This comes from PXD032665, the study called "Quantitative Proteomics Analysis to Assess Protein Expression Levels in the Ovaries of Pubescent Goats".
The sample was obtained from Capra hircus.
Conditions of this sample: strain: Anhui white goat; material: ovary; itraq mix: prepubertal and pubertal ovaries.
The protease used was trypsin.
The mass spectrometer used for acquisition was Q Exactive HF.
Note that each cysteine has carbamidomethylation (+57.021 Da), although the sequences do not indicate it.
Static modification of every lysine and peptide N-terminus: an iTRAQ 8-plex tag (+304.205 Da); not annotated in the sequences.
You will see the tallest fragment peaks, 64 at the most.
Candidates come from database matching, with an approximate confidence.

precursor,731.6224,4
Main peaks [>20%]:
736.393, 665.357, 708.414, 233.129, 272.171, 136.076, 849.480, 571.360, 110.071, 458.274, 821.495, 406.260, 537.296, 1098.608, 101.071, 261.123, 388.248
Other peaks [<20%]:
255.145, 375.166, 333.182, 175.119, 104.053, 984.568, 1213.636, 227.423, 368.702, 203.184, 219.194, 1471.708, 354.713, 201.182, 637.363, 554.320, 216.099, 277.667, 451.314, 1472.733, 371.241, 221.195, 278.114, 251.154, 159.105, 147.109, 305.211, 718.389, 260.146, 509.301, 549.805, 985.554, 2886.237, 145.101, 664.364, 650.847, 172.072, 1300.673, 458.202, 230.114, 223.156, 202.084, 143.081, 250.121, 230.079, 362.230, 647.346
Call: TMQALPYNTQGNSN[Deamidated]NYLHLSVPR (firm)
Elemental formula: C120[13C]7H199N36[15N]O40S | Calculated monoisotopic mass: 2922.4601 Da | Matched intensity: 82% | Observed mass: 2922.460 Da
Fragment annotation: immonium Q 101.071, immonium M 104.053, immonium H 110.071, immonium Y 136.076, internal-GN 172.072, y1 175.119, internal-NS 202.084, internal-NT 216.099, internal-N[Deamidated]N 230.079, internal-TQ 230.114, internal-PY-CO 233.129, internal-YN-CO 250.121, y2-NH3 255.145, internal-PY 261.123, y2 272.171, y5-NH3^2 277.667, internal-YN 278.114, whole tag 305.211, y6^2 354.713, y3 371.241, internal-PYN 375.166, b1 406.260, y4 458.274, a2 509.301, b2 537.296, y9^2 549.805, y5-NH3 554.320, y5 571.360, a3 637.363, b3-H2O 647.346, y11^2 650.847, b3 665.357, y6 708.414, b4-H2O 718.389, b4 736.393, y7 821.495, b5 849.480, y8 984.568, y9 1098.608, y10 1213.636, y11 1300.673, y13 1471.708